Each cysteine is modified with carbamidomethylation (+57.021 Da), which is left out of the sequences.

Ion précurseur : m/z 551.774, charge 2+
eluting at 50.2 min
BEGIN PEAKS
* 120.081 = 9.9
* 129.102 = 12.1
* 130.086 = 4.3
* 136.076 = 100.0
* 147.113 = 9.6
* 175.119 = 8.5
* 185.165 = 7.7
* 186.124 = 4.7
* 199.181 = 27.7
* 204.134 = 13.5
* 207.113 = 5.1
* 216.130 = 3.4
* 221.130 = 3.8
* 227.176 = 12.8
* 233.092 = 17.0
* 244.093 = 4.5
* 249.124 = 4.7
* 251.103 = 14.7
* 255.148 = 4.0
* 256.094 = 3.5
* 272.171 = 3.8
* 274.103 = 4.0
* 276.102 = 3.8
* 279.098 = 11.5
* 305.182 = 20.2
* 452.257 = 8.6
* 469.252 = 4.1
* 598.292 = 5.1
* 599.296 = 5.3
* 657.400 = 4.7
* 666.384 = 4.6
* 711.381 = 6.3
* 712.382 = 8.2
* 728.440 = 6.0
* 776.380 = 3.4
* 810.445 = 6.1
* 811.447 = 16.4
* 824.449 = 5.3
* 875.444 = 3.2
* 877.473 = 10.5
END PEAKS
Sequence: YDGTITFTGK - near certain, 99%
Formula: C50H75N11O17 | Bonds covered: 5 of 9 | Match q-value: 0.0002 | Source protein: Major fimbrial subunit (uca, B4EV68) | Position in protein: 23-32 | Specificity: one end was not made by the enzyme
Fragment annotation:
BEGIN PEAKS
* 120.081 = 9.9 [Imm-F]
* 129.102 = 12.1 [y1-H2O]
* 130.086 = 4.3 [y1-NH3]
* 136.076 = 100.0 [Imm-Y]
* 147.113 = 9.6 [y1]
* 175.119 = 8.5 [unassigned]
* 185.165 = 7.7 [unassigned]
* 186.124 = 4.7 [y2-H2O]
* 199.181 = 27.7 [unassigned]
* 204.134 = 13.5 [y2]
* 207.113 = 5.1 [unassigned]
* 216.130 = 3.4 [unassigned]
* 221.130 = 3.8 [internal TF-CO]
* 227.176 = 12.8 [unassigned]
* 233.092 = 17.0 [unassigned]
* 244.093 = 4.5 [unassigned]
* 249.124 = 4.7 [internal TF]
* 251.103 = 14.7 [a2]
* 255.148 = 4.0 [unassigned]
* 256.094 = 3.5 [internal DGT-H2O]
* 272.171 = 3.8 [unassigned]
* 274.103 = 4.0 [internal DGT]
* 276.102 = 3.8 [unassigned]
* 279.098 = 11.5 [b2]
* 305.182 = 20.2 [y3]
* 452.257 = 8.6 [unassigned]
* 469.252 = 4.1 [unassigned]
* 598.292 = 5.1 [unassigned]
* 599.296 = 5.3 [unassigned]
* 657.400 = 4.7 [unassigned]
* 666.384 = 4.6 [y6]
* 711.381 = 6.3 [unassigned]
* 712.382 = 8.2 [unassigned]
* 728.440 = 6.0 [unassigned]
* 776.380 = 3.4 [unassigned]
* 810.445 = 6.1 [unassigned]
* 811.447 = 16.4 [unassigned]
* 824.449 = 5.3 [y8]
* 875.444 = 3.2 [unassigned]
* 877.473 = 10.5 [unassigned]
END PEAKS

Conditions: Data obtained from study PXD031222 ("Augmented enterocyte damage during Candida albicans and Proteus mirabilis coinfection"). The study covers Candida albicans and Proteus mirabilis HI4320. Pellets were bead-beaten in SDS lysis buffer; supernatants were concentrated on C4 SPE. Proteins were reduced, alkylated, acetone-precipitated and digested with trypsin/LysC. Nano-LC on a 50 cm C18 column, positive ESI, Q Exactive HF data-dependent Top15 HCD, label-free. The sample: strain: HI4320; medium: KBM cell culture medium; treatment: none (unconditioned medium); time: 5 h. Enzymatic digestion was performed using trypsin. Acquisition instrument: Q Exactive HF.